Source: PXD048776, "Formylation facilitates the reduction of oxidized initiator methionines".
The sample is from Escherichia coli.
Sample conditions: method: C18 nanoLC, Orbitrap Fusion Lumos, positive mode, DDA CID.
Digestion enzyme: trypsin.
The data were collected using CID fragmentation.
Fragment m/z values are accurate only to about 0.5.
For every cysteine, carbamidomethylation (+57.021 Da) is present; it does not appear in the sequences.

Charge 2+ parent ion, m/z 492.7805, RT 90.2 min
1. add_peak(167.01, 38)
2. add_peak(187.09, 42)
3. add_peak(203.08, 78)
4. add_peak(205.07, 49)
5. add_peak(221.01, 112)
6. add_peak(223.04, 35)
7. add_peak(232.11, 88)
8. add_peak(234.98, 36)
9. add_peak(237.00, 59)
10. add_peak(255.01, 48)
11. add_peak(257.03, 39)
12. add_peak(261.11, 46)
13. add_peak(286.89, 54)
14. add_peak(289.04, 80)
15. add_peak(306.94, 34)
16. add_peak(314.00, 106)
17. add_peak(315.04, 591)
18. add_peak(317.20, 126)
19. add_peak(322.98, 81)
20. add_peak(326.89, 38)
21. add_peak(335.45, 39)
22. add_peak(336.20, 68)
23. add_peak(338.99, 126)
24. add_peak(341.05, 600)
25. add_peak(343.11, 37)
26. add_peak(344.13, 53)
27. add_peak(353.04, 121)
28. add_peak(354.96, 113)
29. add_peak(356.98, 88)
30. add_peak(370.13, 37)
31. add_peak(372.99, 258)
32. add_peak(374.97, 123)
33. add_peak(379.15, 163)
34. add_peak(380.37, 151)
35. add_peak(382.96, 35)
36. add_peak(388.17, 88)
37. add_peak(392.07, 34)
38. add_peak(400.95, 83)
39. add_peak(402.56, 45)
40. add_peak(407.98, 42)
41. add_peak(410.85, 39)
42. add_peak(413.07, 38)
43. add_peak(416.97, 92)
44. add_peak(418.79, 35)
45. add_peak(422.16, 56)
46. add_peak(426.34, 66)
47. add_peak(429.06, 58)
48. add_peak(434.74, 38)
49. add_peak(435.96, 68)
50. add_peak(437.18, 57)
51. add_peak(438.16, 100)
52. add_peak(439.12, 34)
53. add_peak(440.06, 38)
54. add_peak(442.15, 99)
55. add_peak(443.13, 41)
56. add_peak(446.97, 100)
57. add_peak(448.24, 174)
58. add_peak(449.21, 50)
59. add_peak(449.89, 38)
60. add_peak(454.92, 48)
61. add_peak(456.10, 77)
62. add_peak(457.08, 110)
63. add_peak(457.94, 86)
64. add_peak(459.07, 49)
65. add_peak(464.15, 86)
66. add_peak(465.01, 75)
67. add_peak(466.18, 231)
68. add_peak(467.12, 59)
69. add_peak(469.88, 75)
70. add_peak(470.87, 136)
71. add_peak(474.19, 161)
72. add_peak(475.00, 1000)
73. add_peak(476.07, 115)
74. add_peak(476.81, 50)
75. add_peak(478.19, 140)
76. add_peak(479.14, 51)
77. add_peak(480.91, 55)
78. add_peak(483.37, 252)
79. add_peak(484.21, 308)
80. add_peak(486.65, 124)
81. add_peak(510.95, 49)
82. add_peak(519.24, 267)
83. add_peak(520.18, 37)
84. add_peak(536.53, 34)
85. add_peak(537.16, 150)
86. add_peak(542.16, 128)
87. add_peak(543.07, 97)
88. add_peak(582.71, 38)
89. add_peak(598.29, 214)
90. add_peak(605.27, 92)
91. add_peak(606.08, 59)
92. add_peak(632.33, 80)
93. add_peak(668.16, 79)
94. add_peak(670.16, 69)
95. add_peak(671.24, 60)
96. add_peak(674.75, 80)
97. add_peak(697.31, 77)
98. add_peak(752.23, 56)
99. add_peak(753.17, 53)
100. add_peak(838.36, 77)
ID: [Gln->pyro-Glu]-QLQIAMGLK
Certainty: firm
Modifications: cyclisation to pyroglutamate on the N-terminus | Chemical formula: C44H77N11O12S | Error: -1.0 ppm | Matched intensity: 13% | Bonds covered: 5 of 8 | Protein: Glycogen synthase (glgA, P0A6V0) | Residues: 279-287 | Taxon: Escherichia coli | Measured neutral mass: 983.546 Da
Explained peaks: 317.20 y3 | 353.04 b3 | 438.16 a4 | 448.24 y4 | 466.18 b4 | 467.12 b4 isotope | 519.24 y5 | 537.16 b5 | 632.33 y6 | 838.36 b8